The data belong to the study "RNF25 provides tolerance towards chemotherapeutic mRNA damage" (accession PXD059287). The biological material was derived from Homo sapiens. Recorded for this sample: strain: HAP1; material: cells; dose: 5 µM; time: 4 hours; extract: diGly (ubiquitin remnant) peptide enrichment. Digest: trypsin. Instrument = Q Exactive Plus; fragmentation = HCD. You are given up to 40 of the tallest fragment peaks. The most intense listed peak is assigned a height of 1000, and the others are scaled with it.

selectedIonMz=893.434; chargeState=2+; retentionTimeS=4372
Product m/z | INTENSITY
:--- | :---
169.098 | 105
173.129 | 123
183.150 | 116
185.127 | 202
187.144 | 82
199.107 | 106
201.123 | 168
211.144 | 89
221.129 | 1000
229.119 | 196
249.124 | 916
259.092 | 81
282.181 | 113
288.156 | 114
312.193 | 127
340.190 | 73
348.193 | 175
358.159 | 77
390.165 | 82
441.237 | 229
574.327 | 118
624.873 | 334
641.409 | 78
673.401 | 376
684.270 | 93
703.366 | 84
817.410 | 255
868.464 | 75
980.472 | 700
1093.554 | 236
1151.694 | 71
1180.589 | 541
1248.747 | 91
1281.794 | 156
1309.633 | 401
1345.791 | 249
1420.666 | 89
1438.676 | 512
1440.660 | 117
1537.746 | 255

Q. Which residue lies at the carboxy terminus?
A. R, that is, arginine.

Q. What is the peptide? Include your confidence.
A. TFVEESIYNEFLER(+10.01)
ID confidence: near certain
Next best: none

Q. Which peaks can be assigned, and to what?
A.
173.129: int(SI-CO)
185.127: y1
201.123: int(SI)
221.129: a2
229.119: int(VE)
249.124: b2
259.092: int(EE)
348.193: b3
358.159: int(VEE)
574.327: y4
703.366: y5
817.410: y6
980.472: y7
1093.554: y8
1180.589: y9
1309.633: y10
1420.666: y11-H2O
1438.676: y11
1537.746: y12

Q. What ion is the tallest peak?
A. The peak at m/z 221.129 is the ion a2, which here means the first 2 residues (TF), charge 1+, minus CO.

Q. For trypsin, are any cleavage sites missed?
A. No.

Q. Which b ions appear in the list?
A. b2 and b3.